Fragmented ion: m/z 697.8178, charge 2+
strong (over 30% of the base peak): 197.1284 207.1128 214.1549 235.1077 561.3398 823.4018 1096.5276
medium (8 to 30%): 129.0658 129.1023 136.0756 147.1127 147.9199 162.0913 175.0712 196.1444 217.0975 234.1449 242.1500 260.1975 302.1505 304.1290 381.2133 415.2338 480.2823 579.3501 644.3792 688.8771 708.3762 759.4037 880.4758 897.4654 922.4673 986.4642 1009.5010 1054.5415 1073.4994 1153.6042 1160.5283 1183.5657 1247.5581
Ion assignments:
| m/z | ion |
|---|---|
| 561.3398 | y5+ |
| 207.1128 | a2+ |
| 235.1077 | b2+ |
| 823.4018 | y7+ |
| 1096.5276 | y10-CH4SO+ |
| 136.0756 | immonium Y |
| 922.4673 | y8-CH4SO+ |
| 217.0975 | b2-H2O+ |
| 129.1023 | y1-H2O+ |
| 1160.5283 | y10+ |
| 1009.5010 | y9-CH4SO+ |
| 644.3792 | y6-CH4SO+ |
| 304.1290 | b3-H2O+ |
| 759.4037 | y7-CH4SO+ |
| 147.1127 | y1+ |
| 1073.4994 | y9+ |
| 302.1505 | int(PGF) |
| 986.4642 | y8+ |
| 260.1975 | y2+ |
| 708.3762 | y6+ |
| 415.2338 | int(PGFL) |
| 1183.5657 | y11-CH4SO+ |
| 1247.5581 | y11+ |
| 175.0712 | int(SS) |
Proposed peptide: FSSSYDM[+15.9949]PGFLK, probability 99%
Modifications: oxidation on M7
Formula: C64H91N13O20S
Precursor mass error: -1.0 ppm
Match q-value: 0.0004
Order taken from the database: P8-F10

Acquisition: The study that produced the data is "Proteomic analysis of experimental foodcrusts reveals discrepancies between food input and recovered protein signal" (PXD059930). Proteolysis: trypsin. The mass spectrometer used was Orbitrap Fusion, with HCD as the fragmentation method.